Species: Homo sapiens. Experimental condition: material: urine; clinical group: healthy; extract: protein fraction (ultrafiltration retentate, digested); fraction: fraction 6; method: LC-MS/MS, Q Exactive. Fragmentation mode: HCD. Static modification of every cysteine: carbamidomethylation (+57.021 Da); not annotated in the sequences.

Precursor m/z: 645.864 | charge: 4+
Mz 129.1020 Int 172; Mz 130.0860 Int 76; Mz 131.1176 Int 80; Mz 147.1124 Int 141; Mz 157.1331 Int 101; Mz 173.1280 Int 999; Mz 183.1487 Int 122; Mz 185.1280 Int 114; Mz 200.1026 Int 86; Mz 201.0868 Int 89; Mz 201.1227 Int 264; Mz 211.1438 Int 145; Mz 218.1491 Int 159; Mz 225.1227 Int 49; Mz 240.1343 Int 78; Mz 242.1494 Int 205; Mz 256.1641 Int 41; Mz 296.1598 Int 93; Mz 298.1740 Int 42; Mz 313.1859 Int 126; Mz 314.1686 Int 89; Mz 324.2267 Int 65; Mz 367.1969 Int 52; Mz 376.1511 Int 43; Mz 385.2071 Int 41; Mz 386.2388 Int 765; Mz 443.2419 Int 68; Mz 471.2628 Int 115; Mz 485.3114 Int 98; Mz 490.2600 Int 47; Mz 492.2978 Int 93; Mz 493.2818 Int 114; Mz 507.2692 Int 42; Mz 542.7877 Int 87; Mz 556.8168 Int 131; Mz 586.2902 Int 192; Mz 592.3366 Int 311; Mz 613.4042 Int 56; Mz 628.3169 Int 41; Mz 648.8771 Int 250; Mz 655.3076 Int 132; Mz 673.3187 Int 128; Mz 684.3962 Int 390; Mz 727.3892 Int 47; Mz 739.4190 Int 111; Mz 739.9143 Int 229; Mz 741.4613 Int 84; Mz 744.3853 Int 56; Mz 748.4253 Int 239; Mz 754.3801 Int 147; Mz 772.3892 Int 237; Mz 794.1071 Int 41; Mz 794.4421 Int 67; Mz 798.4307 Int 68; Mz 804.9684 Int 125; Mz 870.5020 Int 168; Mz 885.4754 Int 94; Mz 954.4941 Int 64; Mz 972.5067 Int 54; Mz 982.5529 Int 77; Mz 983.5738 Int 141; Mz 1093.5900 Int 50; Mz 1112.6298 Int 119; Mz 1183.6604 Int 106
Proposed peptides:
1. SLPLLM[Oxidation]DSVIQALAELEQKVPAAK | almost certain
PTMs: oxidation on M6
Formula: C115H198N28O36S
Calculated monoisotopic mass: 2579.4244 Da
Matched intensity: 82%
Source protein: N-acetylmuramoyl-L-alanine amidase (PGLYRP2, Q96PD5)
Precursor neutral mass: 2579.427 Da
Ion assignments: y1-H2O at 129.10 | y1-NH3 at 130.09 | y1 at 147.11 | internal-AL-CO at 157.13 | a2 at 173.13 | internal-LP-CO at 183.15 | internal-AL at 185.13 | internal-QA at 200.10 | internal-AE at 201.09 | b2 at 201.12 | internal-LP at 211.14 | y2 at 218.15 | internal-PAA at 240.13 | internal-IQ at 242.15 | internal-ALA at 256.16 | internal-LAE-H2O at 296.16 | b3 at 298.17 | internal-IQA at 313.19 | internal-LAE at 314.17 | internal-LPL at 324.23 | internal-LM[Oxidation]D at 376.15 | internal-ALAE at 385.21 | y4 at 386.24 | internal-PLLM[Oxidation] at 471.26 | y5 at 485.31 | y9++ at 492.30 | y10++ at 556.82 | internal-PLLM[Oxidation]D at 586.29 | y11++ at 592.34 | y6 at 613.40 | y12++ at 648.88 | internal-PLLM[Oxidation]DS at 673.32 | y13++ at 684.40 | y14-H2O++ at 739.42 | y14-NH3++ at 739.91 | y7 at 741.46 | y14++ at 748.43 | y22+++ at 794.11 | y22+++ 13C at 794.44 | y15++ at 804.97 | y8 at 870.50 | b9-H2O at 954.49 | b9 at 972.51 | y10 at 1112.63 | y11 at 1183.66